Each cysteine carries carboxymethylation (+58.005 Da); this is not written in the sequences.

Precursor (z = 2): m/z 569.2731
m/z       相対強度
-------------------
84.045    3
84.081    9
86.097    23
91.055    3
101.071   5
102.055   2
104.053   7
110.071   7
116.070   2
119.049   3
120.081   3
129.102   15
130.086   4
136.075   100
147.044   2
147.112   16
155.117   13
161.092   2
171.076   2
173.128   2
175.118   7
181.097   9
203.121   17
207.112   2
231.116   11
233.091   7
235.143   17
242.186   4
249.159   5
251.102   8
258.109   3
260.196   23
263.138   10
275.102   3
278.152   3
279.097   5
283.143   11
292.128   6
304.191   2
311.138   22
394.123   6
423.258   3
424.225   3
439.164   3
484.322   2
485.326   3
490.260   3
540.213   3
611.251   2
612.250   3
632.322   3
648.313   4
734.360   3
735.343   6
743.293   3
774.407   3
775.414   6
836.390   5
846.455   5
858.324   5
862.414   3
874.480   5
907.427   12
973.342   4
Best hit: VMATSGCAAIR [0.99]
Monoisotopic mass: 1136.5318 Da; Precursor error: -0.1 ppm; Intensity explained: 18%; Bonds covered: 5 of 10; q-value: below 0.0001; Precursor neutral mass: 1136.532 Da; Residues whose order the peaks leave open: V1-M2, G6-I10
Ions assigned: 86.097 -> imm. L/I; 104.053 -> imm. M; 175.118 -> y1; 203.121 -> a2; 231.116 -> b2; 648.313 -> y6; 735.343 -> y7; 836.390 -> y8; 907.427 -> y9
Likely also present: YDDMATCMK, 2+, precursor 568.21. Ions: 147.112 -> y1; 278.152 -> y2; 279.097 -> b2; 394.123 -> b3; 439.164 -> y3; 540.213 -> y4; 611.251 -> y5

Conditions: Species in the dataset: Callithrix jacchus and Mus musculus. Sample conditions: health: normal; time: adult; extract: postsynaptic density fraction. The sample was digested using trypsin. Which instrument and fragmentation? Q Exactive HF-X and HCD.